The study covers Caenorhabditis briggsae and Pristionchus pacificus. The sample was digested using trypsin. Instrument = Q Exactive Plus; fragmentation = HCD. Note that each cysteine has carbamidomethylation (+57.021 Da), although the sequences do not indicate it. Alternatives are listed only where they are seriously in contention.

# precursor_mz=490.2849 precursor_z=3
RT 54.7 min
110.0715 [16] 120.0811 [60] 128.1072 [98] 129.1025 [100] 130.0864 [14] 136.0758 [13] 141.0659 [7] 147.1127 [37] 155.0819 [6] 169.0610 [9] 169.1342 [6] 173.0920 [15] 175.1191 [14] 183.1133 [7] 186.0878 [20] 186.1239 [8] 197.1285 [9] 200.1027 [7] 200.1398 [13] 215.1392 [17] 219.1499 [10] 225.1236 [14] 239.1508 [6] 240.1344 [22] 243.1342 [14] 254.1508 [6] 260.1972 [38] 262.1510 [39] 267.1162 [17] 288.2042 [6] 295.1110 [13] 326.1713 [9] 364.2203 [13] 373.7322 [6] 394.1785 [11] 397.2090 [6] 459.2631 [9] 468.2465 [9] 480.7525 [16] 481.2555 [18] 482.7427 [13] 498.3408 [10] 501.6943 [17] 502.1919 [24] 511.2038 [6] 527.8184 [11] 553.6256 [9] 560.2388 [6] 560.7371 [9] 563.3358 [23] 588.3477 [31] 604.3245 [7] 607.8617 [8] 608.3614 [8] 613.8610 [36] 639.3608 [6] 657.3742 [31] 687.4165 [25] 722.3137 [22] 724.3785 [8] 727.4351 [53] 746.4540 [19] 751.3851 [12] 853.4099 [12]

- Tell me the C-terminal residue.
  Residue: lysine (K).

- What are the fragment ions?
  128.11 -> a1, 129.10 -> y1-H2O, 130.09 -> y1-NH3, 147.11 -> y1, 215.14 -> a2, 225.12 -> b2-H2O, 243.13 -> b2, 260.20 -> y2, 326.17 -> b3-H2O, 364.22 -> y7 2+, 397.21 -> b4-H2O, 468.25 -> b5-H2O, 527.82 -> y10 2+, 563.34 -> y11 2+, 613.86 -> y12 2+, 657.37 -> y13 2+, 727.44 -> y7

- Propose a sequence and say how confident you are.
  1. [+42.0106]-LSTAAQKPAGEIIK 85%

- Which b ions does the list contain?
  b2.

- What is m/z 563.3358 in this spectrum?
  The ion at m/z 563.3358 is y11 2+, corresponding to the last 11 residues (AAQKPAGEIIK), charge 2+.